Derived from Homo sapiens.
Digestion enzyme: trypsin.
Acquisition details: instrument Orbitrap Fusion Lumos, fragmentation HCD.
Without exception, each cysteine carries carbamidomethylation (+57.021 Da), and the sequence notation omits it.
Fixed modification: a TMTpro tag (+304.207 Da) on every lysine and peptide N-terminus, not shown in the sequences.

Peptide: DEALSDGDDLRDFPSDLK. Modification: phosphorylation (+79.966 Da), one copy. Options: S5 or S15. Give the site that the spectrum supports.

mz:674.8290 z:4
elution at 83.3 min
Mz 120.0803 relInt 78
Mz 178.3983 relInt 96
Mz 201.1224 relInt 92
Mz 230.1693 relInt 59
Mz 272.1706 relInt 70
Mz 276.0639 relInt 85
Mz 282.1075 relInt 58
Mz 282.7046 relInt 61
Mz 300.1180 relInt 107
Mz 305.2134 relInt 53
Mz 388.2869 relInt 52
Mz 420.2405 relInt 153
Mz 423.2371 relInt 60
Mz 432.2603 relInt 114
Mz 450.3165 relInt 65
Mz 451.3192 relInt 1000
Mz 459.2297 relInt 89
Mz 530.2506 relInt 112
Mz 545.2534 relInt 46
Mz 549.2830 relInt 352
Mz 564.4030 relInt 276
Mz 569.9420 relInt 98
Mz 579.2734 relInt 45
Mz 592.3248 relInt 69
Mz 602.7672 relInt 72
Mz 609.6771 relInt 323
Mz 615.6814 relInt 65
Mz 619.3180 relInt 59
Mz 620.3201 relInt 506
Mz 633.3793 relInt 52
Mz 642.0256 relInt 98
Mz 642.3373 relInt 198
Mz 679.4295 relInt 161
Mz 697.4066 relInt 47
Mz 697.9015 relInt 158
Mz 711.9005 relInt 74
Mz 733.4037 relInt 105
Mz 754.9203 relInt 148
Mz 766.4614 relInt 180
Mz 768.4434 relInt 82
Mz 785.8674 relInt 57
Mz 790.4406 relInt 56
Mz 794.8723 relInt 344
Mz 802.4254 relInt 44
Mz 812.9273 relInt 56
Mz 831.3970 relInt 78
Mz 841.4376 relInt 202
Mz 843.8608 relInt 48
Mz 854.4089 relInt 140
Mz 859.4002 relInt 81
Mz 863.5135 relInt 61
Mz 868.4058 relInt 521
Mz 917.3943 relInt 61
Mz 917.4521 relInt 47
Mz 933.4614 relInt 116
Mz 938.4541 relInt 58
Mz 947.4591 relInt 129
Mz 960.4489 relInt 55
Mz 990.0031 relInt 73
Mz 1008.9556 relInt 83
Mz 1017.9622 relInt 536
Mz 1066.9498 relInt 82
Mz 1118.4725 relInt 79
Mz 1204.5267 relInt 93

S5 carries the modification: DEALS(ph)DGDDLRDFPSDLK. Ion(s) y9++ at 697.9015, y4+ at 766.4614 and y12++ at 841.4376: match for S5, no match for S15.

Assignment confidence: almost certain
Annotated peaks: imm F at 120.0803; int(PSD-H2O) at 282.1075; y2++ at 282.7046; int(PSD) at 300.1180; tag ion at 305.2134; b1+ at 420.2405; y5++ at 432.2603; y1+ at 451.3192; b2+ at 549.2830; y2+ at 564.4030; a3+ at 592.3248; b3+ at 620.3201; y3+ at 679.4295; y9++ at 697.9015; b4+ at 733.4037; y4+ at 766.4614; b12-H3PO4++ at 794.8723; b5-H3PO4+ at 802.4254; y11++ at 812.9273; y12++ at 841.4376; b12++ at 843.8608; y5+ at 863.5135; b13-H3PO4++ at 868.4058; b13++ at 917.3943; b6-H3PO4+ at 917.4521; y14-H3PO4++ at 933.4614; b15-H3PO4++ at 960.4489; y15-H3PO4++ at 990.0031; b16-H3PO4++ at 1017.9622; b16++ at 1066.9498; b9-H3PO4+ at 1204.5267